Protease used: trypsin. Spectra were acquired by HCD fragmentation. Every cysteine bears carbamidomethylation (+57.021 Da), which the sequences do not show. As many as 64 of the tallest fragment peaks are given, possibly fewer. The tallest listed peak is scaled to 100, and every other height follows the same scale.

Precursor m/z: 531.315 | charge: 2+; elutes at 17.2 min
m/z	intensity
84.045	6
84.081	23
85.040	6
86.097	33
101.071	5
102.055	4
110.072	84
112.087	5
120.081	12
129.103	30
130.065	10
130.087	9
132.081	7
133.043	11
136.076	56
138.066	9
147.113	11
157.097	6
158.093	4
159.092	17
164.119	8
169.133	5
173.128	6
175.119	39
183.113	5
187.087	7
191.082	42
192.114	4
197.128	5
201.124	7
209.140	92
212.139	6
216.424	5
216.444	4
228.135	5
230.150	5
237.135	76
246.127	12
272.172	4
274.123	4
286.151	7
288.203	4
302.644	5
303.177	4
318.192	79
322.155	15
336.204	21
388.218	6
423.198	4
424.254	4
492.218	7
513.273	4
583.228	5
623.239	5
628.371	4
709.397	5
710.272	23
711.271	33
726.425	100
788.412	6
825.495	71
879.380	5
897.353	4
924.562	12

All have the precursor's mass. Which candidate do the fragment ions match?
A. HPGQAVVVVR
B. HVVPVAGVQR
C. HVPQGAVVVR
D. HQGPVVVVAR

HVVPVAGVQR, labeled B. b and y ions with a match: 2 for A, 7 for B, 4 for C and 2 for D.

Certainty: very strong, 99%
Peaks accounted for:
Imm-Q-17: 84.045
Imm-Q: 101.071
Imm-H: 110.072
Imm-R-17: 112.087
int(GV-28): 129.103
int(GV): 157.097
y1-17: 158.093
int(VP-28): 169.133
y1: 175.119
int(VP): 197.128
a2: 209.140
int(VQ): 228.135
b2: 237.135
y2-17: 286.151
y2: 303.177
b3-18: 318.192
b3: 336.204
int(PVAGV): 424.254
y5-17: 513.273
y7-17: 709.397
y7: 726.425
y8: 825.495
y9: 924.562